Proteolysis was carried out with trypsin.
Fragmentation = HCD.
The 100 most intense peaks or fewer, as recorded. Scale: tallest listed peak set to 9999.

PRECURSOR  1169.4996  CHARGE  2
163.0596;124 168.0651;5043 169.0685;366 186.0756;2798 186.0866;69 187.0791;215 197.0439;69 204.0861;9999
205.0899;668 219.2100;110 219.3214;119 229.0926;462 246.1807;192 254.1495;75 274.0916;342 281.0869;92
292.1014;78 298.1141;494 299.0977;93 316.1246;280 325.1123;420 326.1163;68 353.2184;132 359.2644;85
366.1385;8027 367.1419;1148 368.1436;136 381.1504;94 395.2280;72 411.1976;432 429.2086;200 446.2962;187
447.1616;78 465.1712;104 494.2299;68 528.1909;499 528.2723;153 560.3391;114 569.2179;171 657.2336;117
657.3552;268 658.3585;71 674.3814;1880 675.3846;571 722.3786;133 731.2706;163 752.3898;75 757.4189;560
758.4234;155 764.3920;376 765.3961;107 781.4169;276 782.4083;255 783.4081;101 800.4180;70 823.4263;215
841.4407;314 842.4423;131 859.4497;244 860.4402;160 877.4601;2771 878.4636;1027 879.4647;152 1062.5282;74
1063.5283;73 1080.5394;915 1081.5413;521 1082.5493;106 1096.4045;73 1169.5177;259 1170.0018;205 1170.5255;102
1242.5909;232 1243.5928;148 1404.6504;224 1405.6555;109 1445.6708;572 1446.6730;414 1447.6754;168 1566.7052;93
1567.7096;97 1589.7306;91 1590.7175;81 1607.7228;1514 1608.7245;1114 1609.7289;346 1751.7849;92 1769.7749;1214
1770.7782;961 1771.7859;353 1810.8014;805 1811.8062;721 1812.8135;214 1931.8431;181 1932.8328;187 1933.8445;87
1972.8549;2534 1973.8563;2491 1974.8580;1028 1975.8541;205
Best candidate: GGN[+1663.6082]LSVK
Chance of being right: 0.90
Mods: an N-glycan of composition HexNAc5Hex4 on N3 | Chemical formula: C92H156N14O55 | Mass error: +0.3 ppm | Intensity explained: 63% | Backbone bonds with an ion: 4 of 6 | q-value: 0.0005 | Observed mass: 2336.985 Da
Labelled peaks: 168.0651: HexNAc-2H2O | 169.0685: HexNAc-2H2O M+1 | 186.0756: HexNAc-H2O | 187.0791: HexNAc-H2O M+1 | 204.0861: HexNAc | 205.0899: HexNAc M+1 | 229.0926: b3 | 246.1807: y2 | 366.1385: HexHexNAc | 367.1419: HexHexNAc M+1 | 368.1436: HexHexNAc M+2 | 411.1976: b5-H2O | 429.2086: b5 | 446.2962: y4 | 528.1909: Hex2HexNAc | 528.2723: b6 | 560.3391: y5 | 674.3814: Y0 | 675.3846: Y0 M+1 | 877.4601: Y1 | 878.4636: Y1 M+1 | 879.4647: Y1 M+2 | 1080.5394: Y2 | 1081.5413: Y2 M+1 | 1082.5493: Y2 M+2 | 1242.5909: Y3 | 1243.5928: Y3 M+1 | 1404.6504: Y4 | 1405.6555: Y4 M+1